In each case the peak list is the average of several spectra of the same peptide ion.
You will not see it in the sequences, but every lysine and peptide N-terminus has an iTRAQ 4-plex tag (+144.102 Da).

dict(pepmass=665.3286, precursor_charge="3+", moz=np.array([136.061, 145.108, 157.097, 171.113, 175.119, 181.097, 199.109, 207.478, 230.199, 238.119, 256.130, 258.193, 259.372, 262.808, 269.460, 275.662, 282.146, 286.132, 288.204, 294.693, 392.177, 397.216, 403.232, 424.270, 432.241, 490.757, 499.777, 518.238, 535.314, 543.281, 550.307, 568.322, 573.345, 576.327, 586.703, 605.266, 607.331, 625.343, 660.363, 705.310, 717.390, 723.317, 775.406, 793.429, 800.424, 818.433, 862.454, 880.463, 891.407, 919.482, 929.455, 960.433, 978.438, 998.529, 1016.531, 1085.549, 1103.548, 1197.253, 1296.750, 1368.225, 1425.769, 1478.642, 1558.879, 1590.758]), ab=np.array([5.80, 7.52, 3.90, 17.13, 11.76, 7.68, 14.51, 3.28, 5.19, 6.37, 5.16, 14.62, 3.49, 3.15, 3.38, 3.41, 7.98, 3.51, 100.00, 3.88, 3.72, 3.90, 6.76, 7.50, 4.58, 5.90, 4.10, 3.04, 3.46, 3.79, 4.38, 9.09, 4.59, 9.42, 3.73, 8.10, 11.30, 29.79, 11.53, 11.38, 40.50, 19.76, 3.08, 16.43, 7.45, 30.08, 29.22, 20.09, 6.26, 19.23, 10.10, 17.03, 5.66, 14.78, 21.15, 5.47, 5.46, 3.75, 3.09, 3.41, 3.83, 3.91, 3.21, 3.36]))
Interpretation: LPS[+79.9663]GSGPASPTTGSAVDIR
ID confidence: 80%
Alternative assignments: LPSGS[+79.9663]GPASPTTGSAVDIR [20%]
The fragments leave the site open.
Peak labels (first sequence): 145.108 = intact tag, 171.113 = AV internal, 175.119 = y1, 181.097 = PT-H2O internal, 199.109 = PT internal, 230.199 = a1, 238.119 = PAS-H2O internal, 256.130 = PAS internal, 258.193 = b1, 288.204 = y2, 403.232 = y3, 424.270 = b3-H3PO4, 499.777 = y10-H2O(2+), 543.281 = y11-H2O(2+), 568.322 = b5-H3PO4, 573.345 = y5, 625.343 = b6-H3PO4, 660.363 = y6, 705.310 = b6-H2O, 717.390 = y7, 723.317 = b6, 793.429 = b8-H3PO4, 800.424 = y8-H2O, 818.433 = y8, 880.463 = b9-H3PO4, 891.407 = b8, 919.482 = y9, 960.433 = b9-H2O, 978.438 = b9, 998.529 = y10-H2O, 1016.531 = y10, 1085.549 = y11-H2O, 1103.548 = y11

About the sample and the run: Organism of origin: Mus musculus. Tandem mass spectra were obtained by HCD.